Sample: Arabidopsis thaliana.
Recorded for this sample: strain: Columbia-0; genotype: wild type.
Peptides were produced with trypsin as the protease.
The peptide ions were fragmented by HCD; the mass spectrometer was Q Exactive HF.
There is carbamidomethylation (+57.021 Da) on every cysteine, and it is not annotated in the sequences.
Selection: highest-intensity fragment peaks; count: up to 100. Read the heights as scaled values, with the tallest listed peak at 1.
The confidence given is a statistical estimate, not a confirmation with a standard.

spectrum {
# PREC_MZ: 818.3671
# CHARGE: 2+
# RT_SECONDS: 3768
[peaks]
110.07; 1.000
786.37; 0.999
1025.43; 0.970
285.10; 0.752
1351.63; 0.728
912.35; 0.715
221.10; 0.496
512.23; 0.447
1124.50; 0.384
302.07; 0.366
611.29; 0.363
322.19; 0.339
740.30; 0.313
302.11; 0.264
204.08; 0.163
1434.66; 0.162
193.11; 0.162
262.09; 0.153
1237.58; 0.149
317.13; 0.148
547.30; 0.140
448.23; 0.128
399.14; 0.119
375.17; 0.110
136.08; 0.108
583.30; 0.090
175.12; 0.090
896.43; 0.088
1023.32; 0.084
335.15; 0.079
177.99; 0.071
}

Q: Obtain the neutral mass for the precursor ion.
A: The value is 1634.720 Da, the product of (m/z − 1.00728) and 2.

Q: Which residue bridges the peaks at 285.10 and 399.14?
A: gap=114.04; residue=asparagine (N); residue mass=114.04

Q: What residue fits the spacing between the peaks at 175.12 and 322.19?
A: The residue matching the gap of 147.07 is phenylalanine (F), residue mass 147.07.

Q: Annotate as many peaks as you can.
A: 175.12: y1+ +R, 322.19: y2+ +F, 740.30: y5+ +CEE, 912.35: y7+ +GD, 1025.43: y8+ +L, 1124.50: y9+ +V, 1237.58: y10+ +L, 1351.63: y11+ +N, 285.10: b2+ +HM(+15.99), 399.14: b3+ +N, 512.23: b4+ +L, 611.29: b5+ +V, 896.43: b8+ +LGD, 1434.66: y12-CH4SO+, 221.10: b2-CH4SO+, 335.15: b3-CH4SO+, 448.23: b4-CH4SO+, 547.30: b5-CH4SO+, 583.30: a5+, 786.37: precursor-CH4SO++, 262.09: internal-M(+15.99)N, 375.17: internal-M(+15.99)NL, 110.07: H immonium

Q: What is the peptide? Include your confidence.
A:
#1 HM(+15.99)NLVLGDCEEFR	confident, 99%

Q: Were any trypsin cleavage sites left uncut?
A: There are none.

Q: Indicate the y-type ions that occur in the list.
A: y1, y2, y5, y7, y8, y9, y10 and y11.

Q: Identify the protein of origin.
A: Small nuclear ribonucleoprotein-associated protein (At4g20440, A0A384KCA8), residues 37 to 49 (not unique: other genes encoding it, 4).